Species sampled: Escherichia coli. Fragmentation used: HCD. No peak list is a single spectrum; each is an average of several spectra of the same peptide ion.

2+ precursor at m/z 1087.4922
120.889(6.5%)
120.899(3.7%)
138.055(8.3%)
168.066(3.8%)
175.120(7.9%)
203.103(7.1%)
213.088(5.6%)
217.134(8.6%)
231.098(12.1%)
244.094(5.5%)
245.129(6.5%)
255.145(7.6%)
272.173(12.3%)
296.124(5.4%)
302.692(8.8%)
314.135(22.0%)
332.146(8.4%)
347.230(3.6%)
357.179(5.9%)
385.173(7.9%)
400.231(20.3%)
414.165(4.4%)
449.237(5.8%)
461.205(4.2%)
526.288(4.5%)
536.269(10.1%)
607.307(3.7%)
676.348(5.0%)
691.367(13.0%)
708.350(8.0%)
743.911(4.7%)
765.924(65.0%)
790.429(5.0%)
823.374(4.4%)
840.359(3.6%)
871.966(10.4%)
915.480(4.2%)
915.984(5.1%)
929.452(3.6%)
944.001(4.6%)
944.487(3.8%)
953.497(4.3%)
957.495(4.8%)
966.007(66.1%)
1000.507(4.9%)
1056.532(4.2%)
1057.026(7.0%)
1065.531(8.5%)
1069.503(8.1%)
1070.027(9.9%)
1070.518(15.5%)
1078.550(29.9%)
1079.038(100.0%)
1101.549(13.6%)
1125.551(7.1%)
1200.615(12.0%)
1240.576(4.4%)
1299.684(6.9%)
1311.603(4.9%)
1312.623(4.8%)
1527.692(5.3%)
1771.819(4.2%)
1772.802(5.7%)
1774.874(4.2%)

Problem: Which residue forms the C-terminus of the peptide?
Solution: K, that is, lysine.

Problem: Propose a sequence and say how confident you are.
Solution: TETAPFSEAN(+0.98)GDYVGGTESIK (prob. 0.99)

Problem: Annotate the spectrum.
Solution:
y3: 347.23
y7: 691.37
y8: 790.43
y9: 953.50
y11: 1125.55
y12: 1240.58
y13: 1311.60
y15: 1527.69
y17: 1771.82
b2: 231.10
b3: 332.15
b2-H2O: 213.09
b3-H2O: 314.14
b4-H2O: 385.17
a2: 203.10
y13 iso1: 1312.62
y17 iso1: 1772.80

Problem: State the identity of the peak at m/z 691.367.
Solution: m/z: 691.367 | Ion: y7 | Description: the last 7 residues (GGTESIK), charge 1+